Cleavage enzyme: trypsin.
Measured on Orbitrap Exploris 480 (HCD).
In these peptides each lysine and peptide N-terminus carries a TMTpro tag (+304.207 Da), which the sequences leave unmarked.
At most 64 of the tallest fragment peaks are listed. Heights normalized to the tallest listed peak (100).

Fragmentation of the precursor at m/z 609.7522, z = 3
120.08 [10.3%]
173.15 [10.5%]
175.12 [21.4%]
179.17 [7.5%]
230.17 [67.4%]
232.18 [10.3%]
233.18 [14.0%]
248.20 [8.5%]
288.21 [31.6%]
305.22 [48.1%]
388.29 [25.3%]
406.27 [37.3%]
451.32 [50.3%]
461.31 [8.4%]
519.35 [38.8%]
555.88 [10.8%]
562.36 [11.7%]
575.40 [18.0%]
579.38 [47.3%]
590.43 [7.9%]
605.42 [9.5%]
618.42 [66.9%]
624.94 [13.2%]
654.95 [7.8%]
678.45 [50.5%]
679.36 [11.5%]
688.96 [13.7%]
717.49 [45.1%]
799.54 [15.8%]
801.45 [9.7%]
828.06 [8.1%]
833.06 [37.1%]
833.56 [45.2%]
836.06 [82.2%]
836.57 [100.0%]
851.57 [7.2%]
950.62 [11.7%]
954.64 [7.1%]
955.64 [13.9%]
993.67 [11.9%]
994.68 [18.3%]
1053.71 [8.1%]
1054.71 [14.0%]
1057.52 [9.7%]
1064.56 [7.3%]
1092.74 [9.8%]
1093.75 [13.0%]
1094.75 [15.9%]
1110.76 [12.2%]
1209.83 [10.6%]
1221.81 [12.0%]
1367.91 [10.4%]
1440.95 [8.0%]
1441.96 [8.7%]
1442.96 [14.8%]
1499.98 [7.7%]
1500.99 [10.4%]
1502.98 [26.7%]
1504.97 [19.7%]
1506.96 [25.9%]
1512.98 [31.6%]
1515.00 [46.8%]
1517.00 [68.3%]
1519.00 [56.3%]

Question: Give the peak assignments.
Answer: 451.32 = y1 | 579.38 = y2 | 678.45 = y3 | 1110.76 = y4 | 555.88 = y4^2+ | 1209.83 = y5 | 605.42 = y5^2+ | 654.95 = y6^2+ | 406.27 = b1 | 519.35 = b2 | 618.42 = b3 | 717.49 = b4 | 575.40 = b5^2+ | 624.94 = b6^2+ | 688.96 = b7^2+ | 562.36 = y2-NH3 | 1092.74 = y4-H2O | 590.43 = a3 | 305.22 = intact tag | 1093.75 = y4-H2O iso1 | 1094.75 = y4-H2O iso2

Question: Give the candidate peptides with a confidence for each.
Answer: TLVVKVQK
Match probability: 0.99

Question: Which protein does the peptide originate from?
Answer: Sodium- and chloride-dependent GABA transporter 1 (Slc6a1, P31648), residues 29 to 36; number of other genes with the same peptide: 1.

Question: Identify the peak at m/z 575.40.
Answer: You are looking at b5^2+ at m/z 575.40, which corresponds to the first 5 residues (TLVVK), charge 2+.